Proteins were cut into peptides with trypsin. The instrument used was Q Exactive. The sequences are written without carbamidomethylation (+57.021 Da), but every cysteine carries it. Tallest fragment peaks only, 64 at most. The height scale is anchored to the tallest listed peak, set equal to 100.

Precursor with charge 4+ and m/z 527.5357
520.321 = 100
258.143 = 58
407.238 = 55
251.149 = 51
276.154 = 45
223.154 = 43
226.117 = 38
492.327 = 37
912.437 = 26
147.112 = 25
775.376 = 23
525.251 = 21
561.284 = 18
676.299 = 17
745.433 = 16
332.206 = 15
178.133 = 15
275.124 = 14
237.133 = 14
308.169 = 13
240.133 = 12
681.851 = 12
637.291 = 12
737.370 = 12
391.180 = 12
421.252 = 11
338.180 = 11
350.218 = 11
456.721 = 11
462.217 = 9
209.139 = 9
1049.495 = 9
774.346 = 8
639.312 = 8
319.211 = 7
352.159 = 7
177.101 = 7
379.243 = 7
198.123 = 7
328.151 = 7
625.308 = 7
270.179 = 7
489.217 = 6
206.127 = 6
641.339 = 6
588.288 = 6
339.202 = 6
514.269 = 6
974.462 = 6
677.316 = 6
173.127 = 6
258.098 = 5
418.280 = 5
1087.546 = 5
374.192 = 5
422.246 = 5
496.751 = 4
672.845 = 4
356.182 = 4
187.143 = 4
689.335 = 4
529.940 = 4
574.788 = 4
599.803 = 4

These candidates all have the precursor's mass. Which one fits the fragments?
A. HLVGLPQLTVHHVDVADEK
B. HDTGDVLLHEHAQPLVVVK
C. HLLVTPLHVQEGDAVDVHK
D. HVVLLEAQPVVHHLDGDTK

Answer: A
Tally of matched b and y ions: 19 for A, 2 for B, 2 for C and 3 for D.

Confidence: high
Peak labels:
  520.32 b5
  258.14 y2-H2O
  407.24 b4
  251.15 b2
  276.15 y2
  223.15 a2
  226.12 int. PQ
  492.33 a5
  912.44 y8
  147.11 y1
  775.38 y7
  525.25 y9(2+)
  561.28 y5
  745.43 b7
  332.21 b3-H2O
  275.12 int. HH
  237.13 int. VH
  681.85 y12(2+)
  737.37 y13-NH3(2+)
  391.18 y3
  421.25 b8-NH3(2+)
  338.18 int. TVH
  350.22 b3
  456.72 y8(2+)
  462.22 y4
  209.14 int. VH-CO
  1049.50 y9
  352.16 int. HVD
  379.24 a4
  198.12 int. PQ-CO
  625.31 y11(2+)
  270.18 int. LVG
  489.22 int. HHVD
  339.20 int. LPQ
  374.19 int. VHH
  672.85 y12-H2O(2+)
  529.94 y14(3+)
  574.79 y10(2+)